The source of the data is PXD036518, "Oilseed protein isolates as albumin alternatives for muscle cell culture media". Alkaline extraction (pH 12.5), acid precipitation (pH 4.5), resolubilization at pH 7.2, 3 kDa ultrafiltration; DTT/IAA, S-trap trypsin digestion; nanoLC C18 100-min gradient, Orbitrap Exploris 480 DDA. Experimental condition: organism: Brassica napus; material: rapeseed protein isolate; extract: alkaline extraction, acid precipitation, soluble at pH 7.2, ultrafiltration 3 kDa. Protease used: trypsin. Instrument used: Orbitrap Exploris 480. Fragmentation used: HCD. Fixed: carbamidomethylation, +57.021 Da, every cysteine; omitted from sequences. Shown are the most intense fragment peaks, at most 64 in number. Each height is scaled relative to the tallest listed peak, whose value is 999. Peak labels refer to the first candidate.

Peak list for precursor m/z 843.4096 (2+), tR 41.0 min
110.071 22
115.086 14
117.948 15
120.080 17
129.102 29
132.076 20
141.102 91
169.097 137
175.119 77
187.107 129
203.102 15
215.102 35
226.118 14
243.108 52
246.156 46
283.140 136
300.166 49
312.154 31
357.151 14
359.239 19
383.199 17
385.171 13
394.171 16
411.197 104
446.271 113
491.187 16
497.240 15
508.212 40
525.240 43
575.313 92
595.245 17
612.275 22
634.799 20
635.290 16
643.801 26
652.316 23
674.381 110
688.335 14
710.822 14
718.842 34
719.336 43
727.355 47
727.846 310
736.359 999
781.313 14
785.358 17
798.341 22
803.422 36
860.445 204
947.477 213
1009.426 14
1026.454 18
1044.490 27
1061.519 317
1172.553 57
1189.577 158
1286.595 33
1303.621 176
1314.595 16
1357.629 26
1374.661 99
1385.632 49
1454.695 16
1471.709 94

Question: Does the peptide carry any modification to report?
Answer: No modification to report.

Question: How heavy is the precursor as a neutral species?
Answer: With 1.00728 as the proton mass, (m/z − 1.00728) × 2 = 1684.805 Da.

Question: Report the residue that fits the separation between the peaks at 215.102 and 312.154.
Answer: The gap is 97.052, which matches proline (P), residue mass 97.053.

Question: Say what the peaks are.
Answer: 175.119 -> y1 +R, 246.156 -> y2 +A, 359.239 -> y3 +L, 446.271 -> y4 +S, 575.313 -> y5 +E, 674.381 -> y6 +V, 803.422 -> y7 +E, 860.445 -> y8 +G, 947.477 -> y9 +S, 1061.519 -> y10 +N, 1189.577 -> y11 +Q, 1303.621 -> y12 +N, 652.316 -> y12 2+, 1374.661 -> y13 +A, 1471.709 -> y14 +P, 736.359 -> y14 2+, 215.102 -> b2 +DV, 312.154 -> b3 +P, 497.240 -> b5 +AN, 1044.490 -> y10-NH3, 1172.553 -> y11-NH3, 1286.595 -> y12-NH3, 643.801 -> y12-NH3 2+, 1357.629 -> y13-NH3, 1454.695 -> y14-NH3, 727.355 -> y14-H2O 2+, 727.846 -> y14-NH3 2+, 187.107 -> a2, 141.102 -> internal PA-CO, 169.097 -> internal PA, 243.108 -> internal NQ, 283.140 -> internal PAN, 357.151 -> internal NQN, 411.197 -> internal PANQ, 525.240 -> internal PANQN, 612.275 -> internal PANQNS

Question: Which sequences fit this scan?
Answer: DVPANQNSGEVESLAR [99%]